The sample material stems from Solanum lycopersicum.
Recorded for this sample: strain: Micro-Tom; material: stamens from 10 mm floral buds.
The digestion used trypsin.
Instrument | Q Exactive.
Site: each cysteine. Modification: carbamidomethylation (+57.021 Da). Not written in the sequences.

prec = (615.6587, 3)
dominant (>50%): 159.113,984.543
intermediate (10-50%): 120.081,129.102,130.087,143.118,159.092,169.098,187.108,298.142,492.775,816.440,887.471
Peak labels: {"y(8)": 816.44, "y(9)": 887.47, "y(10)": 984.54, "y(10)²⁺": 492.78, "b(2)": 187.11, "y(1)-H2O": 129.10, "y(1)-NH3": 130.09, "b(2)-H2O": 169.10, "a(2)": 159.11, "internal-PAE": 298.14, "imm F": 120.08}
Suggested sequence: SVAVEDFLPAEAAVDAIK [60%]
Observed mass: 1843.954 Da